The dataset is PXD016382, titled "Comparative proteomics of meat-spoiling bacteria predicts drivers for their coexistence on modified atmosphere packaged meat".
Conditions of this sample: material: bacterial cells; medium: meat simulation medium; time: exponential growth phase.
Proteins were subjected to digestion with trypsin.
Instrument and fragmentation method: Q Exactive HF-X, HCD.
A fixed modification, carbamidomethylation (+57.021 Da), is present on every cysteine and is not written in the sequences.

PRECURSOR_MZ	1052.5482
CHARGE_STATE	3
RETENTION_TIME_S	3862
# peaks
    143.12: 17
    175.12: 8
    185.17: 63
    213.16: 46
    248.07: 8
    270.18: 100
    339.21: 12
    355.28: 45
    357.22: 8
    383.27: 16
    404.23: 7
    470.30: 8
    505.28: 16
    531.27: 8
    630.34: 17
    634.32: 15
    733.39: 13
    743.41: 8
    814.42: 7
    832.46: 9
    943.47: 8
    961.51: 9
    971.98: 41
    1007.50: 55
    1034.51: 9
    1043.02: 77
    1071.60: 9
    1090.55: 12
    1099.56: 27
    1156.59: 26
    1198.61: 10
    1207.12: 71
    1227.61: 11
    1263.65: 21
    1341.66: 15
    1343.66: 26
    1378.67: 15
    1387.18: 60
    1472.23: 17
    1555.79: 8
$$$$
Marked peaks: 175.12 y1; 404.23 y3; 505.28 y4; 634.32 y5; 733.39 y6; 832.46 y7; 961.51 y8; 1090.55 y9; 1227.61 y10; 1341.66 y11; 1555.79 y13; 943.47 y16^2+; 971.98 y17^2+; 1007.50 y18^2+; 1043.02 y19^2+; 1099.56 y20^2+; 1156.59 y21^2+; 1207.12 y22^2+; 1263.65 y23^2+; 1343.66 y24^2+; 1387.18 y25^2+; 1472.23 y27^2+; 213.16 b2; 270.18 b3; 383.27 b4; 470.30 b5; 630.34 b6; 1071.60 b10; 1034.51 y19-17^2+; 1198.61 y22-17^2+; 1378.67 y25-17^2+; 185.17 a2; 355.28 a4; 248.07 int SC
Peptide matches:
1. VIGISCITNLAAGMQATLNHEEVVETTQR [99%]
Mods: only the fixed ones | Chemical formula: C132H223N39O46S2 | Monoisotopic mass: 3154.5751 Da | Matched intensity: 94% | Cleavages seen: 23 of 28 | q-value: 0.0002 | Precursor neutral mass: 3154.623 Da | Order taken from the database: V1-I2, M14-A16, T17-L18, T27-Q28